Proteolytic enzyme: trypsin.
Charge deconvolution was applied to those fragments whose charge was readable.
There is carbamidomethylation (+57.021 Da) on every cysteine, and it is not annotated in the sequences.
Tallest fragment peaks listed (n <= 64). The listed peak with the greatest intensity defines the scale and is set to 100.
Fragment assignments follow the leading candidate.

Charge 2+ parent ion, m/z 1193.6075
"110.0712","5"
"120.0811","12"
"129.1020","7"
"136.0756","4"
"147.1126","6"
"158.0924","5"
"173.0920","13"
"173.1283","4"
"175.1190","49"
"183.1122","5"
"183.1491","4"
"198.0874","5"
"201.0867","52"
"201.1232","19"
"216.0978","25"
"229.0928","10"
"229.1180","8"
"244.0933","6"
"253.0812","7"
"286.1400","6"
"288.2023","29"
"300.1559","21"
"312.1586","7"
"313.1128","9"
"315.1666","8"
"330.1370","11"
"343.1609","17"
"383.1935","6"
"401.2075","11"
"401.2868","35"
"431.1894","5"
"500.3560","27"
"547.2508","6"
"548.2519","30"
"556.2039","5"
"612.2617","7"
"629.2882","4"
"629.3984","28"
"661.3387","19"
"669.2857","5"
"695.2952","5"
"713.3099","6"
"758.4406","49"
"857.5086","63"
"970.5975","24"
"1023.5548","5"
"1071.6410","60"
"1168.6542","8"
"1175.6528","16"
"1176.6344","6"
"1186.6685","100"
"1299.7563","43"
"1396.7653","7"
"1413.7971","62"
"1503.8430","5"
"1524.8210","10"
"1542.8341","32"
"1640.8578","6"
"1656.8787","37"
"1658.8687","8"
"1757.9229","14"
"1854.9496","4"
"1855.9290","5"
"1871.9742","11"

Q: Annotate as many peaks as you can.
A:
1186.67 → y10
857.51 → y7
1413.80 → y12
1071.64 → y9
201.09 → b2
175.12 → y1
758.44 → y6
1299.76 → y11
1656.88 → y14
401.29 → y3
1542.83 → y13
288.20 → y2
629.40 → y5
500.36 → y4
216.10 → internal TN
970.60 → y8
300.16 → b3
201.12 → internal VT
343.16 → internal NID
1757.92 → y15
173.09 → a2
1871.97 → y16
401.21 → b4
1524.82 → y13-18
229.09 → internal NN
1168.65 → y10-18
315.17 → internal VTN
229.12 → internal EV
1396.77 → y12-17
612.26 → b6-17
713.31 → b7-17
383.19 → b4-18
244.09 → internal NE
183.11 → internal VT-18
431.19 → internal TNNT
198.09 → internal TN-18
158.09 → y1-17
629.29 → b6
1854.95 → y16-17
173.13 → internal VT-28

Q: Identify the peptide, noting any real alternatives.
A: AEVTNNTNENIDTIVEEVILR
Certainty: secure, 99%
Lower-ranked matches: none close

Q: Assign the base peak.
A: You are looking at y10 at m/z 1186.6685, which corresponds to the last 10 residues (DTIVEEVILR), charge 1+.

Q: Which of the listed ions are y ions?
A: y1, y2, y3, y4, y5, y6, y7, y8, y9, y10, y11, y12, y13, y14, y15 and y16.